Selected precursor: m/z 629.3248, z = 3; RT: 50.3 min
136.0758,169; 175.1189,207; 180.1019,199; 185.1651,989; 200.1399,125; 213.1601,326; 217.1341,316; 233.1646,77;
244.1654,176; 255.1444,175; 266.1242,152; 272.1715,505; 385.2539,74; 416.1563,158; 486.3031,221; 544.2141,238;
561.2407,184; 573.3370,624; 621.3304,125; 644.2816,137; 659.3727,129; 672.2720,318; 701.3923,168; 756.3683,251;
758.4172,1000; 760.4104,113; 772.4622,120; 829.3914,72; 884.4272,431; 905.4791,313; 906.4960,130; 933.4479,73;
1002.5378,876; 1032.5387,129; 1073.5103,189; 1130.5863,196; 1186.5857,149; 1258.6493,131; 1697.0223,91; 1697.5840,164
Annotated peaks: 758.4172: y7 | 185.1651: a2 | 1002.5378: y9 | 573.3370: y5 | 272.1715: y2 | 884.4272: b7 | 213.1601: b2 | 905.4791: y8 | 756.3683: b6 | 544.2141: int. YDHQ | 486.3031: y4 | 175.1189: y1 | 1130.5863: y10 | 255.1444: y2-NH3 | 136.0758: immonium Y | 701.3923: y6 | 416.1563: int. YDH | 266.1242: int. HQ | 1258.6493: y11 | 385.2539: y3
Candidate: LVYDHQQPFGQSTIPR 99%
Chemical formula: C85H128N24O25
Calculated mass: 1884.9482 Da
Precursor error: +2.3 ppm
Intensity explained: 70%
Cleavages seen: 12 of 15
Source protein: Tiggrin (Tig, Q9VMD9)
Order not fixed by the main ion series: L1-V2, Y3-H5

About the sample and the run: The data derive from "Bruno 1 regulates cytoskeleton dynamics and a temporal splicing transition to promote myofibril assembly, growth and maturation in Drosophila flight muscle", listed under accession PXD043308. Derived from Drosophila melanogaster. The sample: material: flight muscle. Enzymatic digestion was performed using trypsin. Instrument: Q Exactive HF, HCD.